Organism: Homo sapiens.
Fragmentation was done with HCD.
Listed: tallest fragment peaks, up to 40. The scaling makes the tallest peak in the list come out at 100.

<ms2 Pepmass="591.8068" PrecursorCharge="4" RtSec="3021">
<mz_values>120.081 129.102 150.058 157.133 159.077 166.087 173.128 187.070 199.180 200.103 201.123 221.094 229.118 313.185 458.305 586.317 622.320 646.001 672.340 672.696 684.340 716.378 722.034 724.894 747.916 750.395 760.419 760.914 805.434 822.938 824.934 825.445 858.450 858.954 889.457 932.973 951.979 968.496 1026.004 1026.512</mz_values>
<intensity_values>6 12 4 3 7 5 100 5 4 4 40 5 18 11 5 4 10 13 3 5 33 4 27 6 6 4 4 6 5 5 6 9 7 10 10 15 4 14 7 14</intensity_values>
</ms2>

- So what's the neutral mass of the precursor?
  Mass (neutral) 2363.198 Da, computed as (m/z − 1.00728) × 4.

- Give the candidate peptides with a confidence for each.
  SLLDASEEAIKKDLDKC[Carbamidomethyl]KVAM
Reliability: secure, 99%

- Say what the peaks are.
  150.06 -> y1; 159.08 -> int(AS); 173.13 -> a2; 187.07 -> int(DA); 201.12 -> b2; 221.09 -> y2; 229.12 -> int(LD); 586.32 -> b16^3; 622.32 -> y16^3; 646.00 -> y17^3; 684.34 -> y18^3; 716.38 -> y12-NH3^2; 722.03 -> y19^3; 724.89 -> y12^2; 760.42 -> y13^2; 760.91 -> y13^2 13C; 824.93 -> y14^2; 889.46 -> y15^2; 932.97 -> y16^2; 968.50 -> y17^2; 1026.00 -> y18^2; 1026.51 -> y18^2 13C

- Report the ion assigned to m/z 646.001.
  m/z 646.001 is labelled y17^3, which refers to the last 17 residues (ASEEAIKKDLDKCKVAM), charge 3+.

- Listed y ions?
  y1, y2, y12, y13, y14, y15, y16, y17, y18 and y19.

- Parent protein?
  Vinculin (VCL, P18206), residues 721 to 741.